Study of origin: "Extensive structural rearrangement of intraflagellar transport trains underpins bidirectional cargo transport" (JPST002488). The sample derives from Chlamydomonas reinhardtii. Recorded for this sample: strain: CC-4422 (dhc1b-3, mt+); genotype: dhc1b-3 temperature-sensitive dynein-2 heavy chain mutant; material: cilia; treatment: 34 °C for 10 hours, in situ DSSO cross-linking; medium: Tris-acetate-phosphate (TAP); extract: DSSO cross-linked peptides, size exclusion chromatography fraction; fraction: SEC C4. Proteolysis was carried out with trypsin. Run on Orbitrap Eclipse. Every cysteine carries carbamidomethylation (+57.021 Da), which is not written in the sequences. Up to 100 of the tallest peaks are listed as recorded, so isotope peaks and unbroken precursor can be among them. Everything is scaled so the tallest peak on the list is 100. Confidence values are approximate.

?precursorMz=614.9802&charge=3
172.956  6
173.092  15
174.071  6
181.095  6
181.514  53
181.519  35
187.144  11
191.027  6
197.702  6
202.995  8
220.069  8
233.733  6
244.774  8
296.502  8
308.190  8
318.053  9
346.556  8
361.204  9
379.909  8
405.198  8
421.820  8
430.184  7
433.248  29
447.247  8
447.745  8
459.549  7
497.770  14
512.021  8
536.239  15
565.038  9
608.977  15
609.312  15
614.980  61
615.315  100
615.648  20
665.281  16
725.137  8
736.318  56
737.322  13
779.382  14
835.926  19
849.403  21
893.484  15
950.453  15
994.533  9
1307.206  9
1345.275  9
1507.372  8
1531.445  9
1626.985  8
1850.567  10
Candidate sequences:
- TALHKGDGITLAEMEEK | 0.99
Modified residues: none
Formula: C78H131N21O28S
Mass error: -0.3 ppm
Matched intensity: 58%
Backbone bonds with an ion: 8 of 16
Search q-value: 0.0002
Source protein: Inositol hexakisphosphate and diphosphoinositol-pentakisphosphate kinase (CHLRE_03g185500v5, A0A2K3DY21)
Order not fixed by the main ion series: T1-A2, H4-I9, E15-K17
Explained peaks:
mz,ion
173.09,b2
405.20,y3
447.25,b9(2+)
447.75,b9(2+) M+1
497.77,b10(2+)
536.24,y4
608.98,p-H2O(3+)
609.31,p-H2O(3+) M+1
614.98,p(3+)
615.32,p(3+) M+1
615.65,p(3+) M+2
665.28,y5
736.32,y6
737.32,y6 M+1
779.38,y14(2+)
835.93,y15(2+)
849.40,y7
893.48,b9
950.45,y8
994.53,b10